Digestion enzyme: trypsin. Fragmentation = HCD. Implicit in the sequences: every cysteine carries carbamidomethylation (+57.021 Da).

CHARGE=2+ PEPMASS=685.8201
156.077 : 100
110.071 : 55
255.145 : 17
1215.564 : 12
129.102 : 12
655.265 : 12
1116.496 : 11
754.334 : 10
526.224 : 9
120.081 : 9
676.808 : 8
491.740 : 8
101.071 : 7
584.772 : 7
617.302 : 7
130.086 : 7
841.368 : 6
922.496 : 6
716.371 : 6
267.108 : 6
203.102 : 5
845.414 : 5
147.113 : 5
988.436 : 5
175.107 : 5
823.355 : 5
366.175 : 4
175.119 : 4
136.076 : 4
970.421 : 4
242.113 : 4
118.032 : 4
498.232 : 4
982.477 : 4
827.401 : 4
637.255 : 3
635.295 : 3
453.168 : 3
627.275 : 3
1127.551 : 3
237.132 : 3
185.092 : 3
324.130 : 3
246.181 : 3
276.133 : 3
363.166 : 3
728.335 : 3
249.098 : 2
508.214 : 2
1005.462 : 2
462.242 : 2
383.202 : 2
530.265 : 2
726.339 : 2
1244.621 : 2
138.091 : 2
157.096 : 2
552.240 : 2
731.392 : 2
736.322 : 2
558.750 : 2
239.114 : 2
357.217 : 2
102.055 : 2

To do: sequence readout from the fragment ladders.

The precursor at m/z 685.8201, charge 2+, has a neutral mass of 1369.626 Da.

With water plus a proton (19.018) as the starting point, the y ladder from the C-terminus reads:
y1 156.077: +137.059 = H
y2 255.145: +99.068 = V
y3 383.202: +128.057 = Q
y5 617.302: +234.100 = tentatively A + Y, or F + S, or H + P, order unknown
y6 716.371: +99.069 = V
y7 845.414: +129.043 = E
y8 982.477: +137.063 = H
Subtracting the last y ion from MH+: 388.16 = an open gap

b series (read from the N-terminus; start 1.007, a proton):
b2 203.102: +202.095 = tentatively A + M, or T + T, order unknown
b ion 526.224: +323.122 = tentatively H + W, order unknown
b ion 655.265: +129.041 = E
b ion 754.334: +99.069 = V
b ion 841.368: +87.034 = S
b ion 988.436: +147.068 = F
b ion 1116.496: +128.060 = Q
b ion 1215.564: +99.068 = V
Between the last b ion and the whole peptide (MH+ - H2O): 137.06 = H

From b 203.102, y 982.477 and the neutral mass: 186.06 = tentatively W, or A + D, or E + G, order unknown

So far the sequence reads {202.095}{186.06}HEVSFQVH, with masses in place of the unread parts.

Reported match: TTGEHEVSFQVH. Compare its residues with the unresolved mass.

TT weighs 202.095, for the gap of 202.095.
GE weighs 186.064, for the gap of 186.06.
The peptide's calculated mass is 1369.626 Da.

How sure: very strong, 99%
Fragment matches:
y1: 156.077
y2: 255.145
y3: 383.202
y5: 617.302
y6: 716.371
y7: 845.414
y8: 982.477
y8^2: 491.740
y10^2: 584.772
y11^2: 635.295
b2: 203.102
b5: 526.224
b6: 655.265
b7: 754.334
b8: 841.368
b9: 988.436
b10: 1116.496
b10^2: 558.750
b11: 1215.564
y2-H2O: 237.132
y3-NH3: 366.175
y7-H2O: 827.401
b2-H2O: 185.092
b3-H2O: 242.113
b5-H2O: 508.214
b6-H2O: 637.255
b7-H2O: 736.322
b8-H2O: 823.355
b9-H2O: 970.421
a2: 175.107
a5: 498.232
a6: 627.275
a7: 726.339
precursor-H2O^2: 676.808
int EH-CO: 239.114
int EH-H2O: 249.098
int EH: 267.108
int FQ: 276.133
int GEH: 324.130
int SFQ: 363.166
Q immonium: 101.071
E immonium: 102.055
H immonium: 110.071
F immonium: 120.081